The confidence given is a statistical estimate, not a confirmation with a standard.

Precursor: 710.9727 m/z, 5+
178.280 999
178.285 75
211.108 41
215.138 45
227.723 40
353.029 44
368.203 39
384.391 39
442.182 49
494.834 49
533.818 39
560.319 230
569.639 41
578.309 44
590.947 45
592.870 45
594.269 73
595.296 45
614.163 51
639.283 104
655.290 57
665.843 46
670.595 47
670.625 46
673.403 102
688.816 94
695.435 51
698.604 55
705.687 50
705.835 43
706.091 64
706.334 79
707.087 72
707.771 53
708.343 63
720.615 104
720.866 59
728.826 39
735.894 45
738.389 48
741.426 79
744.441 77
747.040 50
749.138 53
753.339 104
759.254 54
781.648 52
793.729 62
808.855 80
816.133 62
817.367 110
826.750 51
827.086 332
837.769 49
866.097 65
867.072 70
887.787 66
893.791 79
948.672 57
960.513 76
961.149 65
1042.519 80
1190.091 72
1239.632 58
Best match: SKEIIDQTSHYGANNYHPLPIVISEALGAWVK
ID confidence: possible
Observed mass: 3549.827 Da
Identified fragments: 560.319 -> y5, 673.403 -> y6, 744.441 -> y7, 960.513 -> y9, 1190.091 -> b21++, 793.729 -> b21+++, 1239.632 -> b22++, 826.750 -> b22+++

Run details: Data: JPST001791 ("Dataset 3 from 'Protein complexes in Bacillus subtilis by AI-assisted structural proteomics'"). Taxonomy: Bacillus subtilis subsp. subtilis str. 168. Experimental condition: strain: 168; material: cells, soluble proteome; treatment: in-cell crosslinking with DSSO; extract: crosslinked peptides enriched by cation exchange and size exclusion chromatography. Digestion of the proteins employed trypsin. These spectra were measured on Orbitrap Fusion Lumos.